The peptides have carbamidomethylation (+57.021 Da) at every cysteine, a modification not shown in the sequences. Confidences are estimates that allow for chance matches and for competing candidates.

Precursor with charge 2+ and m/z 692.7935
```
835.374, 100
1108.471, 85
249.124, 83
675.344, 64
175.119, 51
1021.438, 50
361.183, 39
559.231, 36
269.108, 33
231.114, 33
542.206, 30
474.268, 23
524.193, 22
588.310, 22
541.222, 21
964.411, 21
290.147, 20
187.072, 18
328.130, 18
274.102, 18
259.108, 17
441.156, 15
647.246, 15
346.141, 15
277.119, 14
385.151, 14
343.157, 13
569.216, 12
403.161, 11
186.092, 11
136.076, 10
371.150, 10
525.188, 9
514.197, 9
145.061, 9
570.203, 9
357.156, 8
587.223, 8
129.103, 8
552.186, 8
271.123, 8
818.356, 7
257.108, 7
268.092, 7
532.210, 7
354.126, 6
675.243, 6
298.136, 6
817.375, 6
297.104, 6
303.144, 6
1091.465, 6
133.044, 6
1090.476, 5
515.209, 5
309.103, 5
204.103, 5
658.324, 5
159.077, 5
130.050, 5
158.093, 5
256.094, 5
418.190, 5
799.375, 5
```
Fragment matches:
175.119	y1 +R
290.147	y2 +D
361.183	y3 +A
474.268	y4 +L
588.310	y5 +N
675.344	y6 +S
835.374	y7 +C
418.190	y7^2
964.411	y8 +E
1021.438	y9 +G
1108.471	y10 +S
277.119	b2 +EF
158.093	y1-NH3
259.108	b2-H2O
346.141	b3-H2O
403.161	b4-H2O
532.210	b5-H2O
249.124	a2
145.061	internal SG
159.077	internal GE-CO
187.072	internal GE
256.094	internal SGE-H2O
274.102	internal SGE
133.044	immonium C(cam)
Candidate: EFSGECSNLADR
Estimated confidence: 99%
Alternatives: none found
Elemental formula: C55H85N17O23S
Calculated monoisotopic mass: 1383.5725 Da
Precursor mass error: -0.0 ppm
Backbone bonds with an ion: 10 of 11
Taxon: Homo sapiens

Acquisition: The sample material stems from Homo sapiens. Sample conditions: material: lens fiber cells; extract: urea-insoluble fraction. enzyme=trypsin. Instrument: Q Exactive (fragmentation by HCD).